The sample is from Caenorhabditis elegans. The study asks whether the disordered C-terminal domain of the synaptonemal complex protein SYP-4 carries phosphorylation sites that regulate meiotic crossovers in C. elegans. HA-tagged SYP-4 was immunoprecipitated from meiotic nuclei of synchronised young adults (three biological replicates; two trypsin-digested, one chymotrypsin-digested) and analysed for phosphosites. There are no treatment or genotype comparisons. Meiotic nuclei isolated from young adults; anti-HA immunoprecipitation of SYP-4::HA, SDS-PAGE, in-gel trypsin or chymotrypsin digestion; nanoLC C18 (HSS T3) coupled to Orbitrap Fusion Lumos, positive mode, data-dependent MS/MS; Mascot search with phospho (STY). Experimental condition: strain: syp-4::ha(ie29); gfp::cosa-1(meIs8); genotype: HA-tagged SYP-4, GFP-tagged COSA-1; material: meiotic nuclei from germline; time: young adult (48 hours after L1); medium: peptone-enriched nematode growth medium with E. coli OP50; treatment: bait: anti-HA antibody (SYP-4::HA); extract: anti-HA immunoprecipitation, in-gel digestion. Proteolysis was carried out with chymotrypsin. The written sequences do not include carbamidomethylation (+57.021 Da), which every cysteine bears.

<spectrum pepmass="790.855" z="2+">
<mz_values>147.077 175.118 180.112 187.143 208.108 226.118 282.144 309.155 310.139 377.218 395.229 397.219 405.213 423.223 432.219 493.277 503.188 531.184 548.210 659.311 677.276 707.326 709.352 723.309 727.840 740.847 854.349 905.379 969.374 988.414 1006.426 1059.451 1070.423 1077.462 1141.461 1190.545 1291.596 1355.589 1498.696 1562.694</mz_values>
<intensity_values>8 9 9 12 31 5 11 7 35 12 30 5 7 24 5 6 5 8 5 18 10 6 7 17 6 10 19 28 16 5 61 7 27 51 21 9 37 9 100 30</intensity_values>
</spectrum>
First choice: QPTLATDMGSM[Oxidation]QER
Probability correct: 90%
Alternatives: QPTLATDM[Oxidation]GSMQER (confidence 5%)
PTMs: oxidation on M11
Formula: C62H105N19O25S2
Calculated mass: 1579.6970 Da
Cleavages seen: 8 of 13
Protein: ATP synthase subunit beta, mitochondrial (atp-2, P46561)
Neutral mass: 1579.695 Da
Interpreted peaks under the best match: [(1006.426, "y9-CH4SO"), (1077.462, "y10-CH4SO"), (1291.596, "y12-CH4SO"), (310.139, "b3-NH3"), (208.108, "b2-H2O"), (905.379, "y8-CH4SO"), (1070.423, "y9"), (423.223, "b4-NH3"), (1141.461, "y10"), (854.349, "y7"), (659.311, "y6-CH4SO"), (723.309, "y6"), (969.374, "y8"), (1190.545, "y11-CH4SO"), (175.118, "y1"), (1355.589, "y12"), (309.155, "b3-H2O"), (709.352, "b7-H2O"), (493.277, "b5-H2O"), (432.219, "y3"), (226.118, "b2")]